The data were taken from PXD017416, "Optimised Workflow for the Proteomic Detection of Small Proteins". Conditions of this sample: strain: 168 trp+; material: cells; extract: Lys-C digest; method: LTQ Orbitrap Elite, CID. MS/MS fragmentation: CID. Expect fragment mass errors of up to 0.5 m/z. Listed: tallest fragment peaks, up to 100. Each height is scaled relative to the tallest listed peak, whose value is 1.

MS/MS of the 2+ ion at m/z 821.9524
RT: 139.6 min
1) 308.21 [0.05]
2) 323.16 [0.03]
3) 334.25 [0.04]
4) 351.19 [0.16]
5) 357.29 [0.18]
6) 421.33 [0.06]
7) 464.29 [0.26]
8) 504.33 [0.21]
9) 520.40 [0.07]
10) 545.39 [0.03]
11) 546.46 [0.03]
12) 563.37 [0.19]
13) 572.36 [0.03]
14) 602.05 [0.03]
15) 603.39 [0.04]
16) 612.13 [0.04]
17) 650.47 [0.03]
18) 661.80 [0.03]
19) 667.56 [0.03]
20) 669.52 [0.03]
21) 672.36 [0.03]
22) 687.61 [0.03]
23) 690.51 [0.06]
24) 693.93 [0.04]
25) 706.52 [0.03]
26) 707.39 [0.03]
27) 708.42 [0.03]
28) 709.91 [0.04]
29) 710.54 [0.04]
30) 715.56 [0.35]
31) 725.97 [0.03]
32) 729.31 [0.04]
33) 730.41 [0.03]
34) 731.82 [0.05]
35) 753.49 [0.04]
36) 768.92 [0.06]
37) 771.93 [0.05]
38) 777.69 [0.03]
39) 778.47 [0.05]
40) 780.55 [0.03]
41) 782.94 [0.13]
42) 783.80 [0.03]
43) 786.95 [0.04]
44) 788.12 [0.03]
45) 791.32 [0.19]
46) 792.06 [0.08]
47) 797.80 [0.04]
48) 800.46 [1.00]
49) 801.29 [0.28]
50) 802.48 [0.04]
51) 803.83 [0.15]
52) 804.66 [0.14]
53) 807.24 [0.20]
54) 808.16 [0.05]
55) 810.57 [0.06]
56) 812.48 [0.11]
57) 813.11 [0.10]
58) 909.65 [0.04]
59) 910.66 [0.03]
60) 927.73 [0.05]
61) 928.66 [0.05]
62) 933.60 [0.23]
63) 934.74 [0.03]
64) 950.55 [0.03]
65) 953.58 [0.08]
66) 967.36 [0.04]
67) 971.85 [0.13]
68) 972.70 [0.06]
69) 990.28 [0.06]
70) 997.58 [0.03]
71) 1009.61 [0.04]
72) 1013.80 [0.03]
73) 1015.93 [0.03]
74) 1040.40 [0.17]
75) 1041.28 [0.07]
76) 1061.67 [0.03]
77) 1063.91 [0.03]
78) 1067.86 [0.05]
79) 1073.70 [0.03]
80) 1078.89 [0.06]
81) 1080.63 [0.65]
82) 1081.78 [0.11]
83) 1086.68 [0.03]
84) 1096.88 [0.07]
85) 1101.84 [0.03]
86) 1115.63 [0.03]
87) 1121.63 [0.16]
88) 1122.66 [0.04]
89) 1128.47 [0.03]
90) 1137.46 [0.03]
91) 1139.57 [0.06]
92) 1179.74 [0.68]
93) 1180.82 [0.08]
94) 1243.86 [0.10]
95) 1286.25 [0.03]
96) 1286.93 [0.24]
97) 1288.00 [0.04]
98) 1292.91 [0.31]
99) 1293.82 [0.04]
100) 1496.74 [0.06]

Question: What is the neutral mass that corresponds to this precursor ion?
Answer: The expression (m/z − 1.00728) × 2 evaluates to 1641.890 Da.

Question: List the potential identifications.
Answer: [Carbamyl]-GIHLVFDQSVFPLK
Assignment confidence: 0.85

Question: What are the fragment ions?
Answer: 800.46: y7-H2O; 1179.74: y10; 1080.63: y9; 715.56: y12^2; 1292.91: y11; 801.29: y7-H2O+i; 464.29: b4; 933.60: y8; 504.33: y4; 563.37: b5; 357.29: y3; 351.19: b3; 1121.63: b10-H2O; 1081.78: y9+i; 813.11: precursor-H2O^2; 1180.82: y10+i; 953.58: b8; 690.51: y6; 1139.57: b10; 1496.74: b13; 710.54: b6; 603.39: y5; 1293.82: y11+i; 323.16: a3; 934.74: y8+i; 545.39: b5-H2O

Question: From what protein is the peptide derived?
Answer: Aerobic glycerol-3-phosphate dehydrogenase (glpD, P18158), residues 256 to 269.

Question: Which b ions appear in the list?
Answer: b3, b4, b5, b6, b8, b10 and b13.

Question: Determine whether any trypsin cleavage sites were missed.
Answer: Zero missed sites.

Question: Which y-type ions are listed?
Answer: y3, y4, y5, y6, y8, y9, y10, y11 and y12.